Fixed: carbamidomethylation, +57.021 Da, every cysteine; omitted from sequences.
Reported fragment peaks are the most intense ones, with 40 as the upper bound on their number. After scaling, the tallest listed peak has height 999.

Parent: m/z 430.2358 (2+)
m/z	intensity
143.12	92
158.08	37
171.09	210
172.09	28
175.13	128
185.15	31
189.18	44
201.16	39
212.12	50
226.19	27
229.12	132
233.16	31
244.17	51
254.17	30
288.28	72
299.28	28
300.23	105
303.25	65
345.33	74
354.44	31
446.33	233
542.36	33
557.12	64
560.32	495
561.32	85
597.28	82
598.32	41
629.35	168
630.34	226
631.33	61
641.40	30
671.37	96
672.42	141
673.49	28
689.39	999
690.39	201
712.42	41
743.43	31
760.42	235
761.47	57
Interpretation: VAENGTIR
Estimated probability: 99%
Alternative assignments: nothing close
Modifications: none; Formula: C35H62N12O13; Theoretical neutral mass: 858.4559 Da; Precursor error: +1.3 ppm; Explained intensity: 72%; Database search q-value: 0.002; From protein: Valine--tRNA ligase (valS, Q6MQK8); Residues: 377-384; Species: Bdellovibrio bacteriovorus; Precursor neutral mass: 858.457 Da; Residues whose order the peaks leave open: G5-T6
Annotated peaks: 175.13 y(1), 288.28 y(2), 446.33 y(4), 560.32 y(5), 689.39 y(6), 345.33 y(6)++, 760.42 y(7), 171.09 b(2), 300.23 b(3), 158.08 y(1)-NH3, 542.36 y(5)-H2O, 671.37 y(6)-H2O, 672.42 y(6)-NH3, 743.43 y(7)-NH3, 143.12 a(2), 561.32 y(5) iso1, 673.49 y(6)-NH3 iso1, 690.39 y(6) iso1, 761.47 y(7) iso1

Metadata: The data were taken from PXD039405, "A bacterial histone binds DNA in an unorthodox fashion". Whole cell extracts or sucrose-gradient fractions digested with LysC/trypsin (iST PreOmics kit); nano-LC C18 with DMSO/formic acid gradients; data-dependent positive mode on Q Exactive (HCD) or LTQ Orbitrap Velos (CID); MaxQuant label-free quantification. Conditions of this sample: organism: Bdellovibrio bacteriovorus; material: cells; extract: sucrose gradient top fraction (soluble cytosolic proteins); method: LTQ Orbitrap Velos, CID, 120 min stepped gradient. Enzyme: trypsin. Precursor fragmentation: CID. Fragments were measured at unit resolution, so match them within 0.5 m/z.